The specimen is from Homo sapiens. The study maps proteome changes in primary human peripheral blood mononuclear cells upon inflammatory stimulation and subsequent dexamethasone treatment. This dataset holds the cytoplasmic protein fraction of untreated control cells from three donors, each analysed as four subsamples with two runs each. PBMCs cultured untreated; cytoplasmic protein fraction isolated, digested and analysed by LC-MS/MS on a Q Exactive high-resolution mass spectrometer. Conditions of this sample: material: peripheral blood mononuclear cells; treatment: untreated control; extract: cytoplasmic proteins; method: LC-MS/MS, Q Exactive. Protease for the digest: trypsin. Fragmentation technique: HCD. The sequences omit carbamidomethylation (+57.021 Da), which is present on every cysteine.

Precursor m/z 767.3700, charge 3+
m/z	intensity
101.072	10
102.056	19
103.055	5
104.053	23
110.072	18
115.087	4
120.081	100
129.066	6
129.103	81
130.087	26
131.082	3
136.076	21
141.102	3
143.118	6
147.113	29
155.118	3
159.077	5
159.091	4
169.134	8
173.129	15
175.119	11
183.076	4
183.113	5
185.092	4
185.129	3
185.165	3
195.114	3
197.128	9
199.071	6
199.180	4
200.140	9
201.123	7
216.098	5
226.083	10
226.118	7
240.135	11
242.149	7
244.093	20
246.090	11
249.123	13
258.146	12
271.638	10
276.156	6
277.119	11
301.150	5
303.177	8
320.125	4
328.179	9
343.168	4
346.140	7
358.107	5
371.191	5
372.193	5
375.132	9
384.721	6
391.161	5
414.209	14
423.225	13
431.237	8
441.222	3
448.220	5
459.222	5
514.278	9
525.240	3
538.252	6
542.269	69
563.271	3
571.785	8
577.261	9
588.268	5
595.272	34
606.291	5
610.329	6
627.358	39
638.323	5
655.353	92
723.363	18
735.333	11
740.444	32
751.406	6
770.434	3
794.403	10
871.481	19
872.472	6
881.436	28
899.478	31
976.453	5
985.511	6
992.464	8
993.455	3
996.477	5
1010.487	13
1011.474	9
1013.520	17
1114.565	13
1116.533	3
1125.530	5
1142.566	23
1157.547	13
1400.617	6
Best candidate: RGEAQLLMNEFESAKGDFEK isolated at M+1, probability 0.90
Modified residues: none
Elemental formula: C99H155N27O34S
Calculated monoisotopic mass: 2298.0950 Da
Bond coverage: 16 of 19
Order not shown by the fragments: R1-A4
Annotation: [(101.072, "Imm-Q"), (102.056, "Imm-E"), (104.053, "Imm-M"), (120.081, "Imm-F"), (129.103, "y1-H2O"), (130.087, "y1-NH3"), (131.082, "int. SA-CO"), (147.113, "y1"), (159.077, "int. SA"), (200.140, "int. AK"), (216.098, "int. NE-CO"), (226.083, "int. NE-H2O"), (242.149, "int. QL"), (244.093, "int. NE"), (246.090, "int. MN"), (249.123, "int. EF-CO"), (258.146, "y2-H2O"), (271.638, "b5++"), (276.156, "y2"), (277.119, "int. EF"), (301.150, "int. KGD"), (320.125, "int. GDF"), (328.179, "b6++"), (375.132, "int. MNE"), (384.721, "b7++"), (391.161, "int. NEF"), (414.209, "b4"), (423.225, "y3"), (441.222, "y8++"), (448.220, "int. KGDF"), (525.240, "b5-NH3"), (538.252, "y4"), (542.269, "b5"), (563.271, "b10-NH3++"), (571.785, "b10++"), (577.261, "y5-H2O"), (595.272, "y5"), (627.358, "a6"), (638.323, "b6-NH3"), (655.353, "b6"), (723.363, "y6"), (751.406, "b7-NH3"), (794.403, "y7"), (871.481, "a8"), (881.436, "y8"), (899.478, "b8"), (992.464, "y9-H2O"), (993.455, "y9-NH3"), (1010.487, "y9"), (1013.520, "b9"), (1114.565, "a10"), (1125.530, "b10-NH3"), (1142.566, "b10"), (1157.547, "y10")]